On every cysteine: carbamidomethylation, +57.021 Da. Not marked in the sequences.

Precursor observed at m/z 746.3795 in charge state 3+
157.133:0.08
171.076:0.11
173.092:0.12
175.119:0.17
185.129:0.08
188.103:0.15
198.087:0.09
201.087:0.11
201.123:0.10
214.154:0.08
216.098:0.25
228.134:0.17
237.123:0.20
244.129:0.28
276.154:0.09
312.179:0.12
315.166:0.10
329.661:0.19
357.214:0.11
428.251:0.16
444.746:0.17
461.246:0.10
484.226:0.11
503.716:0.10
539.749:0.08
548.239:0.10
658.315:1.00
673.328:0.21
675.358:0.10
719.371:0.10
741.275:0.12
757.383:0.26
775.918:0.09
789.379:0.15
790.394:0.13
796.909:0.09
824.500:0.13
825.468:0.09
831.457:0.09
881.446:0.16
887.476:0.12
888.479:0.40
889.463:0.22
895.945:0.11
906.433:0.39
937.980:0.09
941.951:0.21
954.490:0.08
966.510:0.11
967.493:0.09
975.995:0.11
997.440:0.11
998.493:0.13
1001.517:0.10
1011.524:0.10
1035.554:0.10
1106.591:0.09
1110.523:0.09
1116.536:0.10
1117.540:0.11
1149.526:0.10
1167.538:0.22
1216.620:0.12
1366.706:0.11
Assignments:
175.119 y(1)
188.103 a(2)
198.087 b(2)-H2O
216.098 b(2)
312.179 y(2)
484.226 y(4)
775.918 y(14)^2
966.510 y(8)
967.493 y(18)-NH3^2
975.995 y(18)^2
1011.524 y(19)^2
1366.706 y(12)
Hits:
- NTAGQ[Deamidated]DVALTAEVQQLLGDHR - 0.75
- NTAGQDVALTAEVQQLLGDHR picked at isotope +1 - 0.10
Deamidation and a 13C precursor both add about 1 Da.
Observed mass: 2236.117 Da

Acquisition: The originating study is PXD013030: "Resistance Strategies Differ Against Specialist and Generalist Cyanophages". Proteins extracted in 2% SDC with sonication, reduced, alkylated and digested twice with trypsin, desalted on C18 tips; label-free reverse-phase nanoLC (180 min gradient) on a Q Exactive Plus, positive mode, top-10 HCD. The peptides come from proteins digested with trypsin. Dissociation method: HCD.